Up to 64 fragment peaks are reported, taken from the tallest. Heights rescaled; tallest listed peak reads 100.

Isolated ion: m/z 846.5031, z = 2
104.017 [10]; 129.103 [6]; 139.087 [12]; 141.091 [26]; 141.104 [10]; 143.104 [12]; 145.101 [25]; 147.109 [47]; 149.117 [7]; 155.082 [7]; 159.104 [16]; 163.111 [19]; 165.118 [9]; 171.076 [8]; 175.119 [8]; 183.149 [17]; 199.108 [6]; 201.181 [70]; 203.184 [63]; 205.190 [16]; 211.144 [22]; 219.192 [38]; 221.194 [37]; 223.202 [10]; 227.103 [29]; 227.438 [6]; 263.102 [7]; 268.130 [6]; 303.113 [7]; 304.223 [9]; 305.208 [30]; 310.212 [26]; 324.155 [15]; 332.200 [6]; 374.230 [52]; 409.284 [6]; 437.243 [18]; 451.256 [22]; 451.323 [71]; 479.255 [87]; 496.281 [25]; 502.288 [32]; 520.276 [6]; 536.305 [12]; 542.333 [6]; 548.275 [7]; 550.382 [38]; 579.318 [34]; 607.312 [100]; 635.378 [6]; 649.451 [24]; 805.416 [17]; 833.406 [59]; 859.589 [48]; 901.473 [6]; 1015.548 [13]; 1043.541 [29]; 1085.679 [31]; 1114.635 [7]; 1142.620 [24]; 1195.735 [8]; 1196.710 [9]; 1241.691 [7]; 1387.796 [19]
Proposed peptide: [iTRAQ8plex]-C[Propionamide]QPEPLVVK[iTRAQ8plex] (fairly high, 90%)
Monoisotopic mass: 1690.9901 Da; Precursor mass error: +0.9 ppm; Explained intensity: 48%; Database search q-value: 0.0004; Observed mass: 1690.992 Da; Order taken from the database: P3-E4, P5-L6
Ions assigned:
104.017 [10] <none>; 129.103 [6] <none>; 139.087 [12] <none>; 141.091 [26] <none>; 141.104 [10] <none>; 143.104 [12] <none>; 145.101 [25] <none>; 147.109 [47] <none>; 149.117 [7] <none>; 155.082 [7] <none>; 159.104 [16] <none>; 163.111 [19] <none>; 165.118 [9] <none>; 171.076 [8] <none>; 175.119 [8] <none>; 183.149 [17] <int. PL-CO>; 199.108 [6] <int. PE-CO>; 201.181 [70] <none>; 203.184 [63] <none>; 205.190 [16] <none>; 211.144 [22] <int. PL>; 219.192 [38] <none>; 221.194 [37] <none>; 223.202 [10] <none>; 227.103 [29] <int. PE>; 227.438 [6] <none>; 263.102 [7] <none>; 268.130 [6] <none>; 303.113 [7] <none>; 304.223 [9] <none>; 305.208 [30] <whole tag>; 310.212 [26] <int. PLV>; 324.155 [15] <int. PEP>; 332.200 [6] <none>; 374.230 [52] <none>; 409.284 [6] <none>; 437.243 [18] <none>; 451.256 [22] <a1>; 451.323 [71] <none>; 479.255 [87] <b1>; 496.281 [25] <none>; 502.288 [32] <none>; 520.276 [6] <none>; 536.305 [12] <int. PEPLV>; 542.333 [6] <none>; 548.275 [7] <none>; 550.382 [38] <y2>; 579.318 [34] <a2>; 607.312 [100] <b2>; 635.378 [6] <none>; 649.451 [24] <y3>; 805.416 [17] <a4>; 833.406 [59] <b4>; 859.589 [48] <y5>; 901.473 [6] <none>; 1015.548 [13] <a6>; 1043.541 [29] <b6>; 1085.679 [31] <y7>; 1114.635 [7] <none>; 1142.620 [24] <b7>; 1195.735 [8] <y8-H2O>; 1196.710 [9] <y8-NH3>; 1241.691 [7] <b8>; 1387.796 [19] <none>

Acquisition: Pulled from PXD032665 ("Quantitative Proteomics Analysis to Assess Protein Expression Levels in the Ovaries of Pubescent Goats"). This one is from Capra hircus. Conditions of this sample: strain: Anhui white goat; material: ovary; itraq mix: prepubertal and pubertal ovaries. Digestion enzyme: trypsin. Measured on Q Exactive HF.